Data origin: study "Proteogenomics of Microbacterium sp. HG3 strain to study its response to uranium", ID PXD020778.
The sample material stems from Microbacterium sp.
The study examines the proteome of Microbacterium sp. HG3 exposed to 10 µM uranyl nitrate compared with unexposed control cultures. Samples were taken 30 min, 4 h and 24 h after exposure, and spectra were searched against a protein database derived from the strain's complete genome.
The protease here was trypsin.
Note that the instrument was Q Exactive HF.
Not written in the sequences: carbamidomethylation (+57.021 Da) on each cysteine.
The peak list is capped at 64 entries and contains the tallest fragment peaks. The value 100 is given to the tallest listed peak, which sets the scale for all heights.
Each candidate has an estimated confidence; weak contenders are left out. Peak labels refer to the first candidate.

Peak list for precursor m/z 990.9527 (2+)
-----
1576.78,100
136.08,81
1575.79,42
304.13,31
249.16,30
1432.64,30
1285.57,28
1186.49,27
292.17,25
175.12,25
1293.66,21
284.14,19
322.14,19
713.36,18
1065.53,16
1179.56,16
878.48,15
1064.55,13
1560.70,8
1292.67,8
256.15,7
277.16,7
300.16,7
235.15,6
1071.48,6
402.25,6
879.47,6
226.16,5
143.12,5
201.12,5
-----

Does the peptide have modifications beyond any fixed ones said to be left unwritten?
No reportable modification.

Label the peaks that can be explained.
{"y(1)": 175.12, "y(5)": 713.36, "y(8)": 1071.48, "y(10)": 1285.57, "y(11)": 1432.64, "y(12)": 1560.70, "b(3)": 322.14, "b(3)-H2O": 304.13, "YL-CO internal": 249.16, "YL internal": 277.16, "Imm-Y": 136.08}

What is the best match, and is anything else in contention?
GTYVQFVDQDDYLFDR
Estimated confidence: very high

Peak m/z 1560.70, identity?
mz=1560.70; ion=y(12); description=the last 12 residues (QFVDQDDYLFDR), charge 1+

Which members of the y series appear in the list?
y1, y5, y8, y10, y11 and y12.

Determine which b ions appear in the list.
b3.

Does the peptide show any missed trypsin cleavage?
Zero missed sites.